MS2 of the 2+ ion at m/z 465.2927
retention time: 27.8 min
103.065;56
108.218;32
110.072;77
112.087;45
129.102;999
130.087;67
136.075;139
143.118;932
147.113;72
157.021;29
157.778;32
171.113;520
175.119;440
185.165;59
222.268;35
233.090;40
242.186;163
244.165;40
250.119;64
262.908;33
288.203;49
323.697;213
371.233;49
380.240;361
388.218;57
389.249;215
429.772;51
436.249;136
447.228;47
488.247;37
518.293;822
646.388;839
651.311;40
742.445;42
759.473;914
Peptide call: AVLKETLR
Confidence: very strong, 99%
Chemical formula: C41H76N12O12
Theoretical neutral mass: 928.5706 Da
Intensity explained: 73%
Taxon: Homo sapiens
Matched peaks: 175.119 -> y1; 288.203 -> y2; 389.249 -> y3; 518.293 -> y4; 646.388 -> y5; 323.697 -> y5^2+; 759.473 -> y6; 380.240 -> y6^2+; 429.772 -> y7^2+; 171.113 -> b2; 742.445 -> y6-17; 371.233 -> y6-18^2+; 143.118 -> a2; 242.186 -> internal LK; 112.087 -> R-17 immonium

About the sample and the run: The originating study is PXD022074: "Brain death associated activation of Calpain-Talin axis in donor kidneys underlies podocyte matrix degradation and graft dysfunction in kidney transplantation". The sample originates from Homo sapiens. The protease here was trypsin. Mass spectrometer: Q Exactive HF.